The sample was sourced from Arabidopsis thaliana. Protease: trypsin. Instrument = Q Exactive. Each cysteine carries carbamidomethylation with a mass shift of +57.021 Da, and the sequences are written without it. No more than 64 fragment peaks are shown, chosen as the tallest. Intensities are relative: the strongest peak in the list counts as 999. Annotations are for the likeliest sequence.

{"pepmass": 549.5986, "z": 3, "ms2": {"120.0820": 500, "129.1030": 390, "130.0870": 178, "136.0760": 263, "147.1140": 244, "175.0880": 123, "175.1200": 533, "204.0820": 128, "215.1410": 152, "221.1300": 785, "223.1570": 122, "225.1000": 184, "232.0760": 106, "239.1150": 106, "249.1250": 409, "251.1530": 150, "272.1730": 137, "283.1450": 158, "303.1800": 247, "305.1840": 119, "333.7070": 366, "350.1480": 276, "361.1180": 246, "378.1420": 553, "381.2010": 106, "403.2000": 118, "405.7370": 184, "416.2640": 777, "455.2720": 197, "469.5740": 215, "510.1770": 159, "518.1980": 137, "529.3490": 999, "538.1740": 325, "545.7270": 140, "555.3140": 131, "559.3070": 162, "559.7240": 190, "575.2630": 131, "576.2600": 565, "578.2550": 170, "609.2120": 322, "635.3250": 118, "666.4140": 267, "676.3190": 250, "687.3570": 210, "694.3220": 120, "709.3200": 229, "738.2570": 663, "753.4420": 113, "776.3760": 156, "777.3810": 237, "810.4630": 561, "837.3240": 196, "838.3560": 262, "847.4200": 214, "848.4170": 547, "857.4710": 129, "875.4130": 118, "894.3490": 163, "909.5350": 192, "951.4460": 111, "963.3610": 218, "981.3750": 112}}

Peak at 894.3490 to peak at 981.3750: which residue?
The separation is 87.0260, consistent with serine (S) at residue mass 87.0320.

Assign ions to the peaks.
{"y1+ +R": 175.12, "y2+ +Q": 303.18, "y3+ +I": 416.26, "y4+ +L": 529.35, "y5+ +H": 666.41, "y5++": 333.71, "y6+ +S": 753.44, "y7+ +G": 810.46, "y7++": 405.74, "y8+ +V": 909.54, "y8++": 455.27, "y10++ +AE": 555.31, "y11++ +C": 635.33, "y12+++ +H": 469.57, "b3+ +[-17.0265]-QEH": 378.14, "b4+ +C": 538.17, "b5+ +A": 609.21, "b6+ +E": 738.26, "b7+ +V": 837.32, "b8+ +G": 894.35, "b9+ +S": 981.38, "b10++ +H": 559.72, "b3-NH3+": 361.12, "b9-H2O+": 963.36, "a3+": 350.15, "a4+": 510.18, "CA-CO internal": 204.08, "HL-CO internal": 223.16, "SH internal": 225.10, "CA internal": 232.08, "HL internal": 251.15}

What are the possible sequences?
[-17.0265]-QEHCAEVGSHLIQR
Est. probability: 0.99